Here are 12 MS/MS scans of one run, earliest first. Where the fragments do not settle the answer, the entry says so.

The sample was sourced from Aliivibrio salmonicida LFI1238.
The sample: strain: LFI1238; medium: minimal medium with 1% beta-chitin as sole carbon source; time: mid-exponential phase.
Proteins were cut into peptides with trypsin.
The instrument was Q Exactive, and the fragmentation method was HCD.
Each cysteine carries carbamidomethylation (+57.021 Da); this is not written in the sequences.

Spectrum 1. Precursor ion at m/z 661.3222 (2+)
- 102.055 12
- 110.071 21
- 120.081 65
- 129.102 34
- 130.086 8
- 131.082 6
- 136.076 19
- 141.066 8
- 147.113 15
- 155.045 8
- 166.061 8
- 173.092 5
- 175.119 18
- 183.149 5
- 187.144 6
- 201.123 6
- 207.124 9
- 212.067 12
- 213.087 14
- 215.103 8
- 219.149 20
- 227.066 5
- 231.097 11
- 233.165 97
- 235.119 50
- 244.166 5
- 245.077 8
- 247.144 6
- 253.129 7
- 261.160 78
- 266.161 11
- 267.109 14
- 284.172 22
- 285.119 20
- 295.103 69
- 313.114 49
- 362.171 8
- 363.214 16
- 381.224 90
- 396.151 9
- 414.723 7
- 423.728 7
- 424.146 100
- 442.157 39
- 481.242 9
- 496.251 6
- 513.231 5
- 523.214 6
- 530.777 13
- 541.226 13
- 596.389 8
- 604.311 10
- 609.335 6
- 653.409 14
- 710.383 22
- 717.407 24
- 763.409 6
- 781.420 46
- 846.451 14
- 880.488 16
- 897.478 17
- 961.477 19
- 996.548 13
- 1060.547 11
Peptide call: GN[Ammonia-loss]GTEVATLDPHK (0.70); alternatively another sequence or form (0.30)
Fragment ions: 147.113 [y1], 284.172 [y2], 381.224 [y3], 496.251 [y4], 609.335 [y5], 710.383 [y6], 781.420 [y7], 880.488 [y8], 155.045 [b2], 212.067 [b3], 313.114 [b4], 442.157 [b5], 541.226 [b6], 129.102 [y1-H2O], 130.086 [y1-NH3], 266.161 [y2-H2O], 363.214 [y3-H2O], 763.409 [y7-H2O], 295.103 [b4-H2O], 424.146 [b5-H2O], 523.214 [b6-H2O], 285.119 [a4], 513.231 [a6], 173.092 [internal AT], 207.124 [internal PH-CO], 213.087 [internal DP], 231.097 [internal TE], 235.119 [internal PH], 102.055 [imm. E], 110.071 [imm. H]

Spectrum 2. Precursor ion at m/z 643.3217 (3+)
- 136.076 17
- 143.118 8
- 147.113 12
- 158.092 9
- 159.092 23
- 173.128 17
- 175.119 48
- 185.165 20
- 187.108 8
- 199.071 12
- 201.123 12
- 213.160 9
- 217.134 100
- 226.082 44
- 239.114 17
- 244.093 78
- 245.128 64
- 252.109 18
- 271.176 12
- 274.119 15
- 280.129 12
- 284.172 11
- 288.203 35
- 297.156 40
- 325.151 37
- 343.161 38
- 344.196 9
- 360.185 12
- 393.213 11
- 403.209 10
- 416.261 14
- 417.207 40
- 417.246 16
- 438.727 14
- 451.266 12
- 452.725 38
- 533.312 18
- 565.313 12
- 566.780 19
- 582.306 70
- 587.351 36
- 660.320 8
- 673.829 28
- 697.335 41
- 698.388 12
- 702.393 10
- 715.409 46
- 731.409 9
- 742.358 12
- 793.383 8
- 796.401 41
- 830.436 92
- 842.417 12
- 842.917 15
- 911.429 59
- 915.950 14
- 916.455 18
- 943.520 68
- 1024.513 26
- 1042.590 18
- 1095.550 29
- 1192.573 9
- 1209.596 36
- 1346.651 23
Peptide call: PFVTHHNALDVDMYLR (0.99)
Theoretical neutral mass: 1926.9411 Da | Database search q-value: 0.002 | Protein: Lysine--tRNA ligase (lysS, B6EMX2)
Fragment ions: 175.119 [y1], 288.203 [y2], 451.266 [y3], 697.335 [y5], 796.401 [y6], 911.429 [y7], 1024.513 [y8], 1095.550 [y9], 1209.596 [y10], 742.358 [y12++], 842.417 [y14++], 915.950 [y15++], 245.128 [b2], 344.196 [b3], 582.306 [b5], 360.185 [b6++], 417.207 [b7++], 452.725 [b8++], 566.780 [b10++], 1346.651 [b12], 673.829 [b12++], 158.092 [y1-NH3], 271.176 [y2-NH3], 1192.573 [y10-NH3], 217.134 [a2], 173.128 [internal VT-CO], 201.123 [internal VT], 239.114 [internal TH], 252.109 [internal HN], 136.076 [imm. Y], 842.917 [y14++ isotope], 916.455 [y15++ isotope]

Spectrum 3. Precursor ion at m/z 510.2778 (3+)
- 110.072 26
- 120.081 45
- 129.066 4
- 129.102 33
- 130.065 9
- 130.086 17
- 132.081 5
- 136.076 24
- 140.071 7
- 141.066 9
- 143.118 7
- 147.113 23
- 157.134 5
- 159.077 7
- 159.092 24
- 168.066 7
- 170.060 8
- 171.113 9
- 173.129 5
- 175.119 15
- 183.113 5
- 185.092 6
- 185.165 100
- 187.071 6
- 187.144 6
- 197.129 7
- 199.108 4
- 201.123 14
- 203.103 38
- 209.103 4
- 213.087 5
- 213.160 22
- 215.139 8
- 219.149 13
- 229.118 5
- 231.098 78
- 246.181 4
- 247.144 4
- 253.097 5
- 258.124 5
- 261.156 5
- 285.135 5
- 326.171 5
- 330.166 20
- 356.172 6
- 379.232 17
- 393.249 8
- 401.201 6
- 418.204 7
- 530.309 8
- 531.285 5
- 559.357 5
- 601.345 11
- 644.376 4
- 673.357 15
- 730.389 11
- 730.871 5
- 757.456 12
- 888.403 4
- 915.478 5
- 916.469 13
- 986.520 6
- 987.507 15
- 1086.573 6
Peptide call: VITEVAWQ[Deamidated]AHFVK (0.99)
Theoretical neutral mass: 1527.8086 Da | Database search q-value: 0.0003 | Protein: Phosphoenolpyruvate carboxykinase (ATP) (pckA, B6EGP7)
Fragment ions: 147.113 [y1], 246.181 [y2], 393.249 [y3], 197.129 [y3++], 530.309 [y4], 601.345 [y5], 730.389 [y6], 916.469 [y7], 987.507 [y8], 1086.573 [y9], 213.160 [b2], 129.102 [y1-H2O], 130.086 [y1-NH3], 185.165 [a2], 143.118 [internal VA-CO], 171.113 [internal VA], 187.144 [internal IT-CO], 201.123 [internal EV-CO], 203.103 [internal TE-CO], 209.103 [internal AH], 213.087 [internal TE-H2O], 215.139 [internal IT], 219.149 [internal FV-CO], 229.118 [internal EV], 231.098 [internal TE], 247.144 [internal FV], 258.124 [internal AW], 285.135 [internal HF], 330.166 [internal TEV], 356.172 [internal AHF], 401.201 [internal TEVA], 110.072 [imm. H], 120.081 [imm. F], 159.092 [imm. W]

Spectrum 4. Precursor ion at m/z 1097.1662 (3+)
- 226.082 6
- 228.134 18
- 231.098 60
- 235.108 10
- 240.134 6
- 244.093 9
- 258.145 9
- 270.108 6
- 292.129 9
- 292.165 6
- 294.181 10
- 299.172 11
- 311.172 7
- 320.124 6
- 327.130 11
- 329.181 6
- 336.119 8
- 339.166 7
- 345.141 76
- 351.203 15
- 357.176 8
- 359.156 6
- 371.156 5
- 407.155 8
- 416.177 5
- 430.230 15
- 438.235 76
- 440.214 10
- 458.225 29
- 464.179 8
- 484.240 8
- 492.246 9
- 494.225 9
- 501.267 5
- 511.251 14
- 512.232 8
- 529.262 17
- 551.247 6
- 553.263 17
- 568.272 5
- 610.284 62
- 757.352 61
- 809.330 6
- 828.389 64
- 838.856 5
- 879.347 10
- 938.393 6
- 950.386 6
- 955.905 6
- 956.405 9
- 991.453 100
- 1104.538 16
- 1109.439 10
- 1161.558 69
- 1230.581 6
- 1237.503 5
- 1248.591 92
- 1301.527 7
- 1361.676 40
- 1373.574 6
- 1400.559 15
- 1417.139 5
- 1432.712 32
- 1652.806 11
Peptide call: TENLAGTEYKDN[Deamidated]GQDGYALSGIYAFGDSGFK (0.60); alternatively TENLAGTEYKDNGQ[Deamidated]DGYALSGIYAFGDSGFK (0.05); alternatively another sequence or form (0.35)
These differ only in where the modification sits.
Fragment ions, assuming the first: 294.181 [y2], 351.203 [y3], 438.235 [y4], 553.263 [y5], 610.284 [y6], 757.352 [y7], 828.389 [y8], 991.453 [y9], 1104.538 [y10], 1161.558 [y11], 1248.591 [y12], 1361.676 [y13], 1432.712 [y14], 1652.806 [y16], 231.098 [b2], 345.141 [b3], 458.225 [b4], 529.262 [b5], 1230.581 [y12-H2O], 327.130 [b3-H2O], 440.214 [b4-H2O], 511.251 [b5-H2O], 512.232 [b5-NH3], 568.272 [b6-H2O], 838.856 [b16-H2O++], 955.905 [b18-H2O++], 956.405 [b18-NH3++], 430.230 [a4], 501.267 [a5], 226.082 [internal EN-H2O], 228.134 [internal NL], 235.108 [internal YA], 240.134 [internal LSG-H2O], 244.093 [internal EN], 258.145 [internal LSG], 292.129 [internal GYA], 292.165 [internal YK], 299.172 [internal NLA], 320.124 [internal FGD], 329.181 [internal ALSG], 336.119 [internal DGY], 339.166 [internal ENL-H2O], 357.176 [internal ENL], 359.156 [internal KDN[Deamidated]], 407.155 [internal DGYA], 416.177 [internal KDN[Deamidated]G], 464.179 [internal QDGY]

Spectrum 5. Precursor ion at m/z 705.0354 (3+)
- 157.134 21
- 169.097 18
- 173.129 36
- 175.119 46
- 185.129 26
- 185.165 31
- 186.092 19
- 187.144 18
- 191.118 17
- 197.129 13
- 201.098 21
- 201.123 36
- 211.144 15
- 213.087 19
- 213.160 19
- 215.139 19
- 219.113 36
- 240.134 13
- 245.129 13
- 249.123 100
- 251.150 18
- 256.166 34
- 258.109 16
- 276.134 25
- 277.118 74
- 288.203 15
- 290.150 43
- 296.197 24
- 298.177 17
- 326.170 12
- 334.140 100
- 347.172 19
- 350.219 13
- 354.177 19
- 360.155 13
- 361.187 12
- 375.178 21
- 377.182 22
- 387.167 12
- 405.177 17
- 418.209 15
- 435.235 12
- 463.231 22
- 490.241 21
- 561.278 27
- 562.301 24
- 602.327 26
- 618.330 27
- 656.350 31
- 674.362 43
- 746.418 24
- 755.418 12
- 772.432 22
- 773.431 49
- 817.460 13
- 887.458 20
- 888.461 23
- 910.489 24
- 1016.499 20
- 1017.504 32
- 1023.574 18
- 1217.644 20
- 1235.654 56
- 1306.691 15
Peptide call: FEGAFAALAPDLHVIAPW[Dioxidation]R (0.90)
Theoretical neutral mass: 2112.0793 Da | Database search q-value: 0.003 | Protein: Argininosuccinate synthase (argG, B6EMN8)
Fragment ions: 175.119 [y1], 490.241 [y3], 561.278 [y4], 674.362 [y5], 773.431 [y6], 910.489 [y7], 1023.574 [y8], 1235.654 [y10], 618.330 [y10++], 1306.691 [y11], 277.118 [b2], 334.140 [b3], 405.177 [b4], 375.178 [y2-H2O], 1217.644 [y10-H2O], 387.167 [b4-H2O], 249.123 [a2], 377.182 [a4], 157.134 [internal AL-CO], 169.097 [internal AP], 185.129 [internal AL], 185.165 [internal VI-CO], 191.118 [internal AF-CO], 213.087 [internal PD], 213.160 [internal VI], 219.113 [internal AF], 251.150 [internal LH], 256.166 [internal AAL], 258.109 [internal EGA], 276.134 [internal GAF], 290.150 [internal AFA], 326.170 [internal PDL], 347.172 [internal GAFA], 350.219 [internal LHV], 361.187 [internal AFAA], 463.231 [internal PDLH], 562.301 [internal PDLHV]

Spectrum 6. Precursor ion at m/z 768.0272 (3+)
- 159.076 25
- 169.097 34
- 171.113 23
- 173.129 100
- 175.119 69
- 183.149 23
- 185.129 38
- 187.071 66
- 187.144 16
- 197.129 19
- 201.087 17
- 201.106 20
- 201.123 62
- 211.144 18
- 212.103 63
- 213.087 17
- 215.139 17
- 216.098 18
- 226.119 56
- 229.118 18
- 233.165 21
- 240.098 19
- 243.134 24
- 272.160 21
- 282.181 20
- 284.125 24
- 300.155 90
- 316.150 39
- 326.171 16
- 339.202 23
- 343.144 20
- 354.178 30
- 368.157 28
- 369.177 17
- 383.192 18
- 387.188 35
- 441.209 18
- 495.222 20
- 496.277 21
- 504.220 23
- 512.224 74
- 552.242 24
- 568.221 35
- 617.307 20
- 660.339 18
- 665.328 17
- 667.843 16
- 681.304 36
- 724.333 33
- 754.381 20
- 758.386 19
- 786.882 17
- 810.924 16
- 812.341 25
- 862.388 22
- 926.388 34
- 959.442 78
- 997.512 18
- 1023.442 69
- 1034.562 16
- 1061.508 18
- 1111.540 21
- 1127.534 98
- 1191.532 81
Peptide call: GELFGPN[Deamidated]GPQLPAPNMLMM[Oxidation]DR (0.75); alternatively GELFGPNGPQ[Deamidated]LPAPNMLM[Oxidation]MDR (0.05); alternatively GELFGPNGPQ[Deamidated]LPAPNMLMM[Oxidation]DR (0.05)
These differ only in where the modification sits.
Protein: 3-hydroxydecanoyl-[acyl-carrier-protein] dehydratase (fabA, B6ELS3)
Fragment ions, assuming the first: 175.119 [y1], 568.221 [y4], 681.304 [y5], 812.341 [y6], 926.388 [y7], 1023.442 [y8], 512.224 [y8++], 1191.532 [y10], 187.071 [b2], 300.155 [b3], 1111.540 [b11], 504.220 [y4-CH4SO], 617.307 [y5-CH4SO], 862.388 [y7-CH4SO], 959.442 [y8-CH4SO], 1127.534 [y10-CH4SO], 159.076 [a2], 272.160 [a3], 282.181 [internal LPA], 339.202 [internal PQL], 343.144 [internal PNM], 495.222 [internal PN[Deamidated]GPQ]

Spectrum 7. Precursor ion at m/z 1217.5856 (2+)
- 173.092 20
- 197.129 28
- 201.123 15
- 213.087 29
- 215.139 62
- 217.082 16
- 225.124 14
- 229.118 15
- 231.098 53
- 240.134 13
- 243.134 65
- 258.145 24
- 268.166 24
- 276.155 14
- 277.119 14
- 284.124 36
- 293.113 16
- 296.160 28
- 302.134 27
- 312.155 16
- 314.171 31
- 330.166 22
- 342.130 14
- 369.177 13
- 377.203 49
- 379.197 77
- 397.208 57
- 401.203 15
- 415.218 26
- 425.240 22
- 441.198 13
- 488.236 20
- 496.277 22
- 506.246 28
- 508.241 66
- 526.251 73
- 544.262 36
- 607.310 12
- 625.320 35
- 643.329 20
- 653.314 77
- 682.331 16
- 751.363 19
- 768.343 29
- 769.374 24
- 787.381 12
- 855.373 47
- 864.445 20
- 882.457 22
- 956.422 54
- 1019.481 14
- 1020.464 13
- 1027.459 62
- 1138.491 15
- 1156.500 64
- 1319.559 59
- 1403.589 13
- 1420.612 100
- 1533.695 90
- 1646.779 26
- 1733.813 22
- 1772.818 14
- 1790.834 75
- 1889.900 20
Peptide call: ELATEVGSLLTYEATSDFETEK via the M+1 peak (0.99)
Theoretical neutral mass: 2432.1482 Da | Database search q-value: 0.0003 | Protein: Uracil phosphoribosyltransferase (upp, B6EJU2)
Fragment ions: 276.155 [y2], 377.203 [y3], 506.246 [y4], 653.314 [y5], 768.343 [y6], 855.373 [y7], 956.422 [y8], 1027.459 [y9], 1156.500 [y10], 1319.559 [y11], 1420.612 [y12], 1533.695 [y13], 1646.779 [y14], 1733.813 [y15], 1790.834 [y16], 1889.900 [y17], 243.134 [b2], 314.171 [b3], 415.218 [b4], 544.262 [b5], 643.329 [b6], 787.381 [b8], 258.145 [y2-H2O], 488.236 [y4-H2O], 1138.491 [y10-H2O], 1403.589 [y12-NH3], 1772.818 [y16-H2O], 225.124 [b2-H2O], 296.160 [b3-H2O], 397.208 [b4-H2O], 526.251 [b5-H2O], 625.320 [b6-H2O], 769.374 [b8-H2O], 882.457 [b9-H2O], 215.139 [a2], 173.092 [internal AT], 201.123 [internal SL], 213.087 [internal TE-H2O], 229.118 [internal EV], 231.098 [internal TE], 277.119 [internal FE], 284.124 [internal ATE-H2O], 293.113 [internal YE], 302.134 [internal ATE], 312.155 [internal TEV-H2O], 330.166 [internal TEV], 401.203 [internal ATEV]

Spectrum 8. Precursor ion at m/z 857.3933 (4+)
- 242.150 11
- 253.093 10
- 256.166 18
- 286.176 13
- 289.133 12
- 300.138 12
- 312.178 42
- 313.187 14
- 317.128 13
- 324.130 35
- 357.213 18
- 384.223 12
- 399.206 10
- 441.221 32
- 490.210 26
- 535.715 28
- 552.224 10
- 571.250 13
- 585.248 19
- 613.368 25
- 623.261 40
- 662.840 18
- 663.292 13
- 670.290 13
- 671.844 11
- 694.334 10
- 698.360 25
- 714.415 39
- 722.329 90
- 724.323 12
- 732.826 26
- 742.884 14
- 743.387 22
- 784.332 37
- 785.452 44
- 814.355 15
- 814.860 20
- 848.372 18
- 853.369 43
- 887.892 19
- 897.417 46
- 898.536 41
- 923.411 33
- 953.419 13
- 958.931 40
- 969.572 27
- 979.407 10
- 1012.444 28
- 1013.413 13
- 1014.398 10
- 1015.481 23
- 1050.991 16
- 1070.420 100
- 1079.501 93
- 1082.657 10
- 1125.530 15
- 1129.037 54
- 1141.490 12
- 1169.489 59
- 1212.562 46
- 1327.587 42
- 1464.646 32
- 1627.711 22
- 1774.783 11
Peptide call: DAHPMAVMCGVVGALAAFYHDSLDINNDEHR via the M+1 peak (0.99)
Theoretical neutral mass: 3424.5387 Da | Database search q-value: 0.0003 | Protein: Citrate synthase (gltA, B6EHU9)
Fragment ions: 312.178 [y2], 441.221 [y3], 670.290 [y5], 784.332 [y6], 897.417 [y7], 1012.444 [y8], 1125.530 [y9], 1212.562 [y10], 1327.587 [y11], 1464.646 [y12], 732.826 [y12++], 1627.711 [y13], 814.355 [y13++], 1774.783 [y14], 887.892 [y14++], 923.411 [y15++], 958.931 [y16++], 1015.481 [y17++], 1050.991 [y18++], 1079.501 [y19++], 1129.037 [y20++], 324.130 [b3], 552.224 [b5], 623.261 [b6], 722.329 [b7], 853.369 [b8], 1070.420 [b10], 535.715 [b10++], 1169.489 [b11], 585.248 [b11++], 663.292 [b13++], 694.334 [a7], 1141.490 [a11], 242.150 [internal GAL], 253.093 [internal HD], 256.166 [internal GVV], 300.138 [internal PMA], 313.187 [internal GVVG], 317.128 [internal CGV], 399.206 [internal PMAV], 814.860 [y13++ isotope]

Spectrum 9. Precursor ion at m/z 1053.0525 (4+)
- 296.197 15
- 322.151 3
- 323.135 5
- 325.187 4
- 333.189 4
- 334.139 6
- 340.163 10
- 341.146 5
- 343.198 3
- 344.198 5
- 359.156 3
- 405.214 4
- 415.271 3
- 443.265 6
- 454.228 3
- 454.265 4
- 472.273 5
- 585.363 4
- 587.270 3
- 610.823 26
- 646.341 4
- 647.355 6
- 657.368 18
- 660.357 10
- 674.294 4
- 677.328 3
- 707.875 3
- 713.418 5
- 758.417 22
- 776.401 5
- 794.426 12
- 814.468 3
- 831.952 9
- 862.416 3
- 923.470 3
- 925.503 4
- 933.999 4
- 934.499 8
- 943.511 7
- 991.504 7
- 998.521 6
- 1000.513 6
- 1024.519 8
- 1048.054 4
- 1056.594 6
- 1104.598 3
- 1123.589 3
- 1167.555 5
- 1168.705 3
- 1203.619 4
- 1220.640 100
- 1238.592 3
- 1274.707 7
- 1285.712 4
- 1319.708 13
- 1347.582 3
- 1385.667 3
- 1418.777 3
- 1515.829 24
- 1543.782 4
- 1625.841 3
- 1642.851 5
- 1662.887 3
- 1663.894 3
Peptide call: LLGSTLQTELTQEEVQQTLVEGFFPVVPVTEHPVQSAR via the M+2 peak (0.85); alternatively LLGSTLQTELTQEEVQQ[Deamidated]TLVEGFFPVVPVTEHPVQSAR via the M+1 peak (0.05); alternatively LLGSTLQTELTQEEVQ[Deamidated]QTLVEGFFPVVPVTEHPVQSAR via the M+1 peak (0.05)
The extra dalton could be deamidation or an isotope peak.
Theoretical neutral mass: 4206.1849 Da | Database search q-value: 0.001 | Protein: Heat-shock chaperone protein (VSAL_I1826, B6ENL8)
Fragment ions, assuming the first: 333.189 [y3], 657.368 [y6], 794.426 [y7], 923.470 [y8], 1024.519 [y9], 1123.589 [y10], 1220.640 [y11], 610.823 [y11++], 1319.708 [y12], 660.357 [y12++], 1418.777 [y13], 1515.829 [y14], 758.417 [y14++], 1662.887 [y15], 831.952 [y15++], 933.999 [y17++], 998.521 [y18++], 1048.054 [y19++], 1104.598 [y20++], 472.273 [b5], 585.363 [b6], 713.418 [b7], 814.468 [b8], 943.511 [b9], 1056.594 [b10], 1285.712 [b12], 1543.782 [b14], 1642.851 [b15], 1203.619 [y11-NH3], 454.265 [b5-H2O], 925.503 [b9-H2O], 1625.841 [b15-NH3], 296.197 [internal PVV], 325.187 [internal PVQ], 334.139 [internal EGF], 341.146 [internal QTE-H2O], 343.198 [internal TLQ], 344.198 [internal FPV], 359.156 [internal QTE], 443.265 [internal FPVV], 934.499 [y17++ isotope], 1663.894 [y15 isotope]

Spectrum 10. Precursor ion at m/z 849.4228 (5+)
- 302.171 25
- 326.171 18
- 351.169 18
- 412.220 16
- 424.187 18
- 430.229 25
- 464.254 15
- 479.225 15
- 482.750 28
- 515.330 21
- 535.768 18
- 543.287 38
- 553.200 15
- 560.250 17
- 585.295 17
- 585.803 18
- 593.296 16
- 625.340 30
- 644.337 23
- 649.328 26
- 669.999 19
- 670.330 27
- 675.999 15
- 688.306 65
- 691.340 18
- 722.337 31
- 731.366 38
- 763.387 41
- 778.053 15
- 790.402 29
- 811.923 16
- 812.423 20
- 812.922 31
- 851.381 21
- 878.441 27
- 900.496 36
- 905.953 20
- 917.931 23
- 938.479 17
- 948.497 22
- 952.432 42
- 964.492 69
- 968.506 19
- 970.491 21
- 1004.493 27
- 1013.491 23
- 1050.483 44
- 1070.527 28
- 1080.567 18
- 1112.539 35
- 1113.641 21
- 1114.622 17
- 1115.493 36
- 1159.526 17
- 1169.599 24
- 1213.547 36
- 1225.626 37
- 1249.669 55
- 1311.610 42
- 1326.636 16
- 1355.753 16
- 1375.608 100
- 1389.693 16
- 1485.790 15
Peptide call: HDNADKLYIVQIDVGEQSLQTVTSLVPYYTEEELM[Oxidation]GK via the M+1 peak (0.85); alternatively another sequence or form (0.15)
Theoretical neutral mass: 4241.0726 Da | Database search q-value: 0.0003 | Protein: tRNA-binding protein (VSAL_II1003, B6ESR2)
Fragment ions: 351.169 [y3], 464.254 [y4], 593.296 [y5], 722.337 [y6], 851.381 [y7], 952.432 [y8], 1115.493 [y9], 1375.608 [y11], 688.306 [y11++], 553.200 [b5], 479.225 [b8++], 1070.527 [b9], 535.768 [b9++], 1169.599 [b10], 585.295 [b10++], 649.328 [b11++], 763.387 [b13++], 812.922 [b14++], 905.953 [b16++], 1013.491 [b18++], 675.999 [b18+++], 1311.610 [y11-CH4SO], 1004.493 [b18-H2O++], 302.171 [internal TVT], 424.187 [internal PYY], 430.229 [internal SLQT]

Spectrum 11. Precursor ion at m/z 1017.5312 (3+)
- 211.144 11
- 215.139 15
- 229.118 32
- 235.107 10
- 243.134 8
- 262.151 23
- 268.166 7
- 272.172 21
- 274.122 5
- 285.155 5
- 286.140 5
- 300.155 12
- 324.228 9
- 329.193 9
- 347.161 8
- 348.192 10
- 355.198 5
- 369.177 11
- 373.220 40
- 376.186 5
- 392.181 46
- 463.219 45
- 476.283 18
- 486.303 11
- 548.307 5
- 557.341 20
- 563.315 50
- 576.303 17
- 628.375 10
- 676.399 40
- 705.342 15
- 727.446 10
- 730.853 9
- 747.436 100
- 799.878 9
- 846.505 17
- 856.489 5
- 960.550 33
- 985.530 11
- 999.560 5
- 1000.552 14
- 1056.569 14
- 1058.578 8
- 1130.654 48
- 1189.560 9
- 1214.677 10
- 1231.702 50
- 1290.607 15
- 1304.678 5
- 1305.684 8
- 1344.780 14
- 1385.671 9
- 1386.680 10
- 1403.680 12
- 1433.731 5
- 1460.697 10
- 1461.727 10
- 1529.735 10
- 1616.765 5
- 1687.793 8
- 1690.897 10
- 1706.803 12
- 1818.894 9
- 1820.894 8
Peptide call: DLYALEFEAHTLGSSALTLGNVALSTISR via the M+1 peak (0.99)
Theoretical neutral mass: 3048.5768 Da | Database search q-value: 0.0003 | Protein: histidine kinase (VSAL_II0307, B6EQT3)
Fragment ions: 262.151 [y2], 476.283 [y4], 563.315 [y5], 676.399 [y6], 747.436 [y7], 846.505 [y8], 960.550 [y9], 1130.654 [y11], 1231.702 [y12], 1344.780 [y13], 999.560 [y20++], 229.118 [b2], 392.181 [b3], 463.219 [b4], 576.303 [b5], 705.342 [b6], 1189.560 [b10], 1290.607 [b11], 1403.680 [b12], 1460.697 [b13], 730.853 [b13++], 1818.894 [b17], 1000.552 [y10-NH3], 1214.677 [y12-NH3], 1385.671 [b12-H2O], 1529.735 [b14-H2O], 1616.765 [b15-H2O], 1687.793 [b16-H2O], 548.307 [a5], 215.139 [internal TL], 235.107 [internal YA], 243.134 [internal LE], 285.155 [internal LGN], 348.192 [internal LYA], 1386.680 [b12-H2O isotope]

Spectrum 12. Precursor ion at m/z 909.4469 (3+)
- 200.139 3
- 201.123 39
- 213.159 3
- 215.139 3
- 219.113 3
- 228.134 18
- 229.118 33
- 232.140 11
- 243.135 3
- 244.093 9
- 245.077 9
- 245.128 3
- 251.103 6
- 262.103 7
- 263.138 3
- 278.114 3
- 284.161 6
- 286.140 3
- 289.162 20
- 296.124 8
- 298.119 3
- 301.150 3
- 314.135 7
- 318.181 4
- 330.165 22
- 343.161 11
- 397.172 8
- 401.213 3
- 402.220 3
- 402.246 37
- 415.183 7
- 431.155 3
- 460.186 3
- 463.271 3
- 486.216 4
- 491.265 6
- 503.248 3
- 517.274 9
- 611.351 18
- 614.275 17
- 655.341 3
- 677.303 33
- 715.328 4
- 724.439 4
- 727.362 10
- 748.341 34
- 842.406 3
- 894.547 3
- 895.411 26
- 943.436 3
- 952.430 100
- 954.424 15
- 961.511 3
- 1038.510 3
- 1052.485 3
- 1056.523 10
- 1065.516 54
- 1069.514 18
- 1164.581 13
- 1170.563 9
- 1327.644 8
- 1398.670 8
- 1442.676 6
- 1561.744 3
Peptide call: DLTPSETAQINLDYVLGFACDIGGR via the M+1 peak (0.99)
Theoretical neutral mass: 2724.3065 Da | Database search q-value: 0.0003 | Protein: Phosphoenolpyruvate-protein phosphotransferase (ptsI, B6EJR1)
Fragment ions: 232.140 [y2], 289.162 [y3], 402.246 [y4], 517.274 [y5], 677.303 [y6], 748.341 [y7], 895.411 [y8], 952.430 [y9], 1065.516 [y10], 1164.581 [y11], 1327.644 [y12], 1442.676 [y13], 229.118 [b2], 330.165 [b3], 943.436 [b9], 1056.523 [b10], 1170.563 [b11], 1398.670 [b13], 1561.744 [b14], 1038.510 [b10-H2O], 201.123 [a2], 200.139 [internal IN-CO], 213.159 [internal VL], 215.139 [internal LT], 219.113 [internal FA], 228.134 [internal IN], 263.138 [internal YV], 286.140 [internal TPS], 296.124 [internal PSE-H2O], 301.150 [internal TAQ], 314.135 [internal PSE], 318.181 [internal LGF], 343.161 [internal NLD], 415.183 [internal TPSE], 460.186 [internal ACDI], 486.216 [internal PSETA], 614.275 [internal PSETAQ]